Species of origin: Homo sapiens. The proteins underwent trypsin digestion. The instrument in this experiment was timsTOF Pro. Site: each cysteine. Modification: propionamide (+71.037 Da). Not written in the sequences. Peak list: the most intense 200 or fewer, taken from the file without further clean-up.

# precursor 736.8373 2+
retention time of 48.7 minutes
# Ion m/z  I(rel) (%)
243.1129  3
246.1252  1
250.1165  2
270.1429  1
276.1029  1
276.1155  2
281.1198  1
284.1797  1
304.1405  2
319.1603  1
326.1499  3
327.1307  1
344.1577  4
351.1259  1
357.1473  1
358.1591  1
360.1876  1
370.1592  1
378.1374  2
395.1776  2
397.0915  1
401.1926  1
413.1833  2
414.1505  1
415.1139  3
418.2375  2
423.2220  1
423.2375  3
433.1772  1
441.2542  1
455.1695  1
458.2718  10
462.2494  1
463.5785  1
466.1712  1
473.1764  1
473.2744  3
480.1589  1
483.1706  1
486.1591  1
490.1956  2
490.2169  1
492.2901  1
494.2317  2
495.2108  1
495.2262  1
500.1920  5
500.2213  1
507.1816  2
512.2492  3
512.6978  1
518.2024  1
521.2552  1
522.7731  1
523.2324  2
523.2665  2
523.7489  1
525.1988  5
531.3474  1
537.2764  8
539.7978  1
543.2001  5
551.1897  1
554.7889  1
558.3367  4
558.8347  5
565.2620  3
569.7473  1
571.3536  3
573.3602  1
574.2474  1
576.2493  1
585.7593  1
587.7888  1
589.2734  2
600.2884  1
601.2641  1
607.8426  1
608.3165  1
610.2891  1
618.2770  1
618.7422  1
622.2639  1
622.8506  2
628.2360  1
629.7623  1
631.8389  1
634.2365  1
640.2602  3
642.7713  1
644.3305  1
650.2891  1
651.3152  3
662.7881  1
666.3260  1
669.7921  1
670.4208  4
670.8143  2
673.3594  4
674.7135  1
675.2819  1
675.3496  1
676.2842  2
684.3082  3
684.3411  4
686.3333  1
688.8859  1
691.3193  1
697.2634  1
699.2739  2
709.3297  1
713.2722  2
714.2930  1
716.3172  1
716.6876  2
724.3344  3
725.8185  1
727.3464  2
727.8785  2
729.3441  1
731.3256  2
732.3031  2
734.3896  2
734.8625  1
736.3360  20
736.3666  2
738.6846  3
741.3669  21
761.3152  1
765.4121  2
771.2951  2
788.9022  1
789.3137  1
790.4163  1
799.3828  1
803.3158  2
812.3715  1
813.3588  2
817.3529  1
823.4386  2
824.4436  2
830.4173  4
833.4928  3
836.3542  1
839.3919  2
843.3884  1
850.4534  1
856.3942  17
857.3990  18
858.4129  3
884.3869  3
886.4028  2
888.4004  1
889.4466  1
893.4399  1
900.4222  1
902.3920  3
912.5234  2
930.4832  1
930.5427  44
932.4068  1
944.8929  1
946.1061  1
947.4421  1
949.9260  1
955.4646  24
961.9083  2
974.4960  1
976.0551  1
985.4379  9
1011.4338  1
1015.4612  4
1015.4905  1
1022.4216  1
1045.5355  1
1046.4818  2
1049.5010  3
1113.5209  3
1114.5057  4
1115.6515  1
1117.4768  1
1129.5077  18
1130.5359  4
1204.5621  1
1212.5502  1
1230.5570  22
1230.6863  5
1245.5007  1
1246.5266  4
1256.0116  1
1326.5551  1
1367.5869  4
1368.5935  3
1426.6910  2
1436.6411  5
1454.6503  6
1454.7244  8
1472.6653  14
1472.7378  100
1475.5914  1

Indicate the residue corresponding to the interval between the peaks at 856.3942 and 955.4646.
The distance between the peaks is 99.0704, which fits the residue mass of valine (V), 99.0684.

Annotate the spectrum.
y3 423.2375
y4 537.2764
y5 684.3411
y6 741.3669
y7 856.3942
y8 955.4646
y9 1129.5077
y9++ 565.2620
y10 1230.5570
b3 243.1129
b4 344.1577
b5 518.2024
b7 732.3031
b8 789.3137
y5-H2O 666.3260
y6-NH3 724.3344
y10-H2O 1212.5502
y12-H2O++ 670.8143
b4-H2O 326.1499
b4-NH3 327.1307
b5-H2O 500.1920
b7-H2O 714.2930
b8-H2O 771.2951
parent 1472.6653
TCVD internal 490.1956
y7 M+1 857.3990

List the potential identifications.
* NGATCVDGFNTFR: almost certain

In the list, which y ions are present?
y3, y4, y5, y6, y7, y8, y9 and y10.

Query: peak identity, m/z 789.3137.
The annotation at m/z 789.3137 is b8, which stands for the first 8 residues (NGATCVDG), charge 1+.

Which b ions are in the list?
b3, b4, b5, b7 and b8.